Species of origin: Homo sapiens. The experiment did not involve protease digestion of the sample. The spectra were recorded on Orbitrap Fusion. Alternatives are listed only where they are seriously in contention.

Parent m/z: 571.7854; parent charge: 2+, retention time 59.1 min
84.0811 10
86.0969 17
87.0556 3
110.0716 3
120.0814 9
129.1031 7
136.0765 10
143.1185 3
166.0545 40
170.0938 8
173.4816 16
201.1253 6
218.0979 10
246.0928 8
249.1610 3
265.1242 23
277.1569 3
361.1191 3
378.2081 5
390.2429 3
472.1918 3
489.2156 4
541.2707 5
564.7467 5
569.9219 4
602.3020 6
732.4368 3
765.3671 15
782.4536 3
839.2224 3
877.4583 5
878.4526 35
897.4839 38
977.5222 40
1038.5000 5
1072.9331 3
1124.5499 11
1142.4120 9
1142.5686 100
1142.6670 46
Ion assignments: y1 +M(+15.99) 166.0545 | y2 +V 265.1242 | y3 +I 378.2081 | y4 +Y 541.2707 | y6 +KI 782.4536 | y7 +D 897.4839 | b2 +NM 246.0928 | b3 +D 361.1191 | b4 +K 489.2156 | b5 +I 602.3020 | b6 +Y 765.3671 | b7 +I 878.4526 | b8 +V 977.5222 | y2-CH4SO 201.1253 | b4-NH3 472.1918 | a1 87.0556 | a2 218.0979 | parent 1142.5686 | IY-CO internal 249.1610 | IY internal 277.1569 | IYI internal 390.2429 | imm. K-NH3 84.0811 | imm. L/I 86.0969 | imm. Y 136.0765
Matches: {"NMDKIYIVM(+15.99)": 0.99}
Mods: oxidation on M9; Theoretical neutral mass: 1141.5512 Da; Cleavages seen: 7 of 8; Measured neutral mass: 1141.556 Da; Order not fixed by the main ion series: N1-M2